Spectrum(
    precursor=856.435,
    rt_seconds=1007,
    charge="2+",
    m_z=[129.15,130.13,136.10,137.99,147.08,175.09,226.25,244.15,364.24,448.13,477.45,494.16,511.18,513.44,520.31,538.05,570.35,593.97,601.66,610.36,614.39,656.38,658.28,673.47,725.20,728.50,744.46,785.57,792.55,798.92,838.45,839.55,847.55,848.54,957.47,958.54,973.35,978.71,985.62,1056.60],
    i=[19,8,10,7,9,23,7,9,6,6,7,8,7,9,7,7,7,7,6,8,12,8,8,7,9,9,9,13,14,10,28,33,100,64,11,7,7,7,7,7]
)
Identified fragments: 175.09 (y1), 957.47 (y9), 1056.60 (y10), 658.28 (y12^2), 792.55 (y14^2), 656.38 (b5), 494.16 (y4-H2O), 847.55 (precursor-H2O^2), 136.10 (immonium Y), 958.54 (y9 iso1)
Peptide: QIREEVASTVSSSYR (confidence 90%)
PTMs: none | Molecular formula: C71H118N22O27 | Monoisotopic mass: 1710.8537 Da | Explained intensity: 36% | Backbone bonds with an ion: 5 of 14

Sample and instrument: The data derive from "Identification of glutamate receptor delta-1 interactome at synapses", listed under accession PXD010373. The biological material was derived from Mus musculus. Sample details: strain: Swiss; material: brain synaptic membrane fraction; time: postnatal day 15; extract: immunoprecipitation, on-bead tryptic digest. Protein digestion was performed with trypsin. MS/MS on Orbitrap Fusion Lumos, fragmentation by HCD. Fragment masses are of low resolution, good to about 0.5 m/z.